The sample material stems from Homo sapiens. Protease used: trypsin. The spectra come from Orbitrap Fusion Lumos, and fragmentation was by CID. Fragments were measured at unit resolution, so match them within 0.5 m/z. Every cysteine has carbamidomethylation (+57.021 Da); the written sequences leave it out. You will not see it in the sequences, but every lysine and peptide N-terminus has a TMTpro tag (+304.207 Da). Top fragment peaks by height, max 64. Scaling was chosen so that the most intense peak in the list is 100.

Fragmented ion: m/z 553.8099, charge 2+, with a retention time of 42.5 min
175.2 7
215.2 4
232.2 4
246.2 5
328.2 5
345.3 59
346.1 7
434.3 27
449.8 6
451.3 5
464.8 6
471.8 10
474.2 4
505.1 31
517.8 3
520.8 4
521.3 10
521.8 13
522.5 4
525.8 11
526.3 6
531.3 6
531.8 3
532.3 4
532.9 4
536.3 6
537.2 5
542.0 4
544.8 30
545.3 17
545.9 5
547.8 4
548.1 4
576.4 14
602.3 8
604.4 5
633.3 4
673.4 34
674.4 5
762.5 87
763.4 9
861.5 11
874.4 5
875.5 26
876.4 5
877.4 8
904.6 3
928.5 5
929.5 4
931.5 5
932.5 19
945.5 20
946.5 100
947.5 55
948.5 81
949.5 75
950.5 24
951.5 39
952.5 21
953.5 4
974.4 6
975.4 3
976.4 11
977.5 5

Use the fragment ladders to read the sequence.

Since the precursor at m/z 553.8099 has charge 2+, its neutral mass is 1105.605 Da.

The y-ion series, read from the C-terminus, with a start of 19.018 (water plus a proton):
y1 175.2: +156.2 = R
y2 232.2: +57.0 = G
y3 345.3: +113.1 = L/I
y4 474.2: +128.9 = E
y5 531.3: +57.1 = G
y6 602.3: +71.0 = A
y7 673.4: +71.1 = A
Gap between the last y ion and the whole peptide (MH+): 433.2 = E with the terminal +304.21

b series read N-terminus first; origin at a proton (1.007):
b1 434.3: +433.3 = E with the terminal +304.21
b2 505.1: +70.8 = A
b3 576.4: +71.3 = A
b4 633.3: +56.9 = G
b5 762.5: +129.2 = E
b6 875.5: +113.0 = L/I
b7 932.5: +57.0 = G
From the last b ion to the whole peptide (MH+, less water): 156.1 = R

Assigned peptide EAAGELGR, theoretical mass 1105.605 Da. The mass differences alone cannot distinguish L from I.

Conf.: confident
Ion assignments:
ion	m/z
b5+	762.5
y3+	345.3
y7+	673.4
b2+	505.1
prec-H2O++	544.8
b1+	434.3
b6+	875.5
b7+	932.5
b3+	576.4
b5+ iso1	763.4
y6+	602.3
y1+	175.2
y5+	531.3
y7+ iso1	674.4
b6+ iso1	876.4
y2-NH3+	215.2
y4+	474.2
b4+	633.3
y2+	232.2
a7+	904.6